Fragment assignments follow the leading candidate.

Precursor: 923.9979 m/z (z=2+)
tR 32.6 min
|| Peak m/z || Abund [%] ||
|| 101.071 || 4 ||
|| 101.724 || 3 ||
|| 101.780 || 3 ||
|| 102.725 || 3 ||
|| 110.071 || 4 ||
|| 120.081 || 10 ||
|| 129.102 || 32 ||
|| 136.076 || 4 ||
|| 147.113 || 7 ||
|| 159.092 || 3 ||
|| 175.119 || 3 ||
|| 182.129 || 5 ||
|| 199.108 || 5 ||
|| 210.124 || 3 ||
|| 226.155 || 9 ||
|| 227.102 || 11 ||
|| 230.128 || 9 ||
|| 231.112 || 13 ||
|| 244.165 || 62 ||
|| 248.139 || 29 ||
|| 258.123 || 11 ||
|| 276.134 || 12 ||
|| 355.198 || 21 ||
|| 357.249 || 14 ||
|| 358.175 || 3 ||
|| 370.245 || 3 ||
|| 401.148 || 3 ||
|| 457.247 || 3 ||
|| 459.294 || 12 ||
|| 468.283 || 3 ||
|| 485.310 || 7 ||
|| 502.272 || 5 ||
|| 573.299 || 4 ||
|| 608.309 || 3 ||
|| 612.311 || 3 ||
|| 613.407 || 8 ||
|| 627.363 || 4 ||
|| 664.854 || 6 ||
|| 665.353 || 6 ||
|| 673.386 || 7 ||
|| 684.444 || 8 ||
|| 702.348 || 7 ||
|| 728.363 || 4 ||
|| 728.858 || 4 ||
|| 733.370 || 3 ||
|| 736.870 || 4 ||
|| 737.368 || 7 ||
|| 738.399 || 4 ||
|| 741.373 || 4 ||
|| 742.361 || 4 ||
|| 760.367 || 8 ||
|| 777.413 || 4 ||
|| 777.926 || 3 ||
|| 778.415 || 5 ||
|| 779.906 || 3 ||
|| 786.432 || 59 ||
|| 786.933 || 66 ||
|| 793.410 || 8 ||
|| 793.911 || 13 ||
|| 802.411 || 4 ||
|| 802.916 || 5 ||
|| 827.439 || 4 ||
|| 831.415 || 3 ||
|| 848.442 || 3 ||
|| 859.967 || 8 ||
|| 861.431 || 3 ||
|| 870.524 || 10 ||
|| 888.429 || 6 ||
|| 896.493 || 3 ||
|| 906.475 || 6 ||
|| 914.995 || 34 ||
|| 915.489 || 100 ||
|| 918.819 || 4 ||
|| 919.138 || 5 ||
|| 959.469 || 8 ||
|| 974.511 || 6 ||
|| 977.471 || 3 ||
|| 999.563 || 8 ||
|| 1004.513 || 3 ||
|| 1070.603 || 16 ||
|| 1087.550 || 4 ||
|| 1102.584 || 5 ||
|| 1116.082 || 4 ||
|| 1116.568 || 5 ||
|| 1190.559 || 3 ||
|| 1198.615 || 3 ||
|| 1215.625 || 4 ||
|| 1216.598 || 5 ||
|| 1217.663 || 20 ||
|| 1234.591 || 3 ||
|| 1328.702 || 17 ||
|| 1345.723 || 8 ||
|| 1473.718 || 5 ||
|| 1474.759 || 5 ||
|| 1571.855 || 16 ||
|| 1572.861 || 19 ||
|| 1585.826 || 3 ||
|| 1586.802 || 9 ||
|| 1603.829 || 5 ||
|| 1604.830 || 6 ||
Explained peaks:
- 147.113: y(1)+ +K
- 244.165: y(2)+ +P
- 357.249: y(3)+ +L
- 485.310: y(4)+ +Q
- 613.407: y(5)+ +K
- 684.444: y(6)+ +A
- 870.524: y(7)+ +W
- 999.563: y(8)+ +E
- 1070.603: y(9)+ +A
- 1217.663: y(10)+ +F
- 673.386: y(11)++ +K
- 1571.855: y(13)+ +PE
- 786.432: y(13)++
- 859.967: y(14)++ +F
- 276.134: b(2)+ +QF
- 848.442: b(7)+
- 977.471: b(8)+ +E
- 1234.591: b(10)+ +WA
- 1603.829: b(13)+ +KQL
- 802.411: b(13)++
- 129.102: y(1)-H2O+
- 226.155: y(2)-H2O+
- 468.283: y(4)-NH3+
- 777.926: y(13)-NH3++
- 258.123: b(2)-H2O+
- 612.311: b(5)-H2O+
- 760.367: b(6)-NH3+
- 831.415: b(7)-NH3+
- 959.469: b(8)-H2O+
- 1473.718: b(12)-NH3+
- 736.870: b(12)-H2O++
- 737.368: b(12)-NH3++
- 1585.826: b(13)-H2O+
- 1586.802: b(13)-NH3+
- 793.410: b(13)-H2O++
- 793.911: b(13)-NH3++
- 101.071: a(1)+
- 248.139: a(2)+
- 914.995: p-H2O++
- 915.489: p-NH3++
- 199.108: PE-CO internal
- 227.102: PE internal
- 355.198: PEK internal
- 370.245: KQL internal
- 573.299: PEKFA internal
- 702.348: PEKFAE internal
- 120.081: Imm-F
- 159.092: Imm-W
- 786.933: y(13)++ isotope
- 802.916: b(13)++ isotope
- 1572.861: y(13)+ isotope
- 1604.830: b(13)+ isotope
Plausible peptides:
1) QFPEKFAEWAKQLPK (0.99)
Mods: none
Calculated monoisotopic mass: 1845.9778 Da
Bond coverage: 13 of 14
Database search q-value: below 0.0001
Source protein: Non-specific serine/threonine protein kinase (Amuc_1769, B2UMN1)
Protein positions: 539-553
Protein's organism: Akkermansia muciniphila
Order not shown by the fragments: P3-E4

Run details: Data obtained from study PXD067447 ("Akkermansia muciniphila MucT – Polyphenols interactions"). Sample: Akkermansia muciniphila ATCC BAA-835. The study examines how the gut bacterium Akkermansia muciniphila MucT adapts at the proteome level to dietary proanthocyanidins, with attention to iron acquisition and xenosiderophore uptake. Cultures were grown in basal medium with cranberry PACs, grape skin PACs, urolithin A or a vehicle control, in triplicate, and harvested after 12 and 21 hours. Sample conditions: strain: MucT (ATCC BAA-835); material: cells; medium: basal medium; treatment: vehicle control; time: 21 h. Proteins were proteolysed with trypsin. Fragmentation by HCD; spectra measured on Orbitrap Exploris 480.